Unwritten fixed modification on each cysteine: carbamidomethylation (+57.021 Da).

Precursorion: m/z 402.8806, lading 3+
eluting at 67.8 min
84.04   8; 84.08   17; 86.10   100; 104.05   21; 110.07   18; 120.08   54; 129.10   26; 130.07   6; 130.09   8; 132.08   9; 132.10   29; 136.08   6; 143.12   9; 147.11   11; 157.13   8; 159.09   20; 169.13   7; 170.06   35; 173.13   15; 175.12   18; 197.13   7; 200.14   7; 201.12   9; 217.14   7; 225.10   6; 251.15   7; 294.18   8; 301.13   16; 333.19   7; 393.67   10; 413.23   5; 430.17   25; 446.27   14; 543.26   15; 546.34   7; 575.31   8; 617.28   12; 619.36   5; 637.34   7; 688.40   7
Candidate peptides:
  FFSHLSALER (0.90)
Modifications: none
Elemental formula: C56H83N15O15
Monoisotopic mass: 1205.6193 Da
Cleavages seen: 4 of 9
Measured neutral mass: 1205.620 Da
What each peak is:
* 84.04 = immonium E-H2O
* 86.10 = immonium L/I
* 110.07 = immonium H
* 120.08 = immonium F
* 175.12 = y1
* 413.23 = y7++
* 575.31 = y5
* 688.40 = y6

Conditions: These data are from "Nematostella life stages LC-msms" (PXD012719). The sample originates from Nematostella vectensis. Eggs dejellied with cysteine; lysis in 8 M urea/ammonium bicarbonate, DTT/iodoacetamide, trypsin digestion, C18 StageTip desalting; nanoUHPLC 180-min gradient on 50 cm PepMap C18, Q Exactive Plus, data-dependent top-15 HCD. Proteins were proteolysed with trypsin. Dissociation method: HCD.